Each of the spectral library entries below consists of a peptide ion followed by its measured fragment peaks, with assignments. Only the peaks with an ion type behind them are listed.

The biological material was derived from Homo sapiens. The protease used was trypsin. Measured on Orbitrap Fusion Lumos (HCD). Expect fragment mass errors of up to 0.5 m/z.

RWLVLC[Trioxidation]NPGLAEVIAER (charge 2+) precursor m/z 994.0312
159.15 3 immonium W
175.10 7 y1
304.20 3 y2
315.22 3 a2
343.19 8 b2
375.23 10 y3
428.30 8 a3
456.23 16 b3
457.16 3 b3+i
488.31 8 y4
527.42 8 a4
555.42 32 b4
556.38 6 b4+i
587.37 6 y5
640.51 13 a5
668.47 28 b5
669.40 7 b5+i
716.45 6 y6
787.45 9 y7
788.36 4 y7+i
900.58 4 y8
933.53 3 b7
957.53 7 y9
958.59 3 y9+i
1036.67 4 y10-H2O
1054.66 100 y10
1055.68 31 y10+i
1168.72 35 y11
1169.75 11 y11+i
1200.77 2 b10
1319.64 4 y12
Estimated confidence: 0.90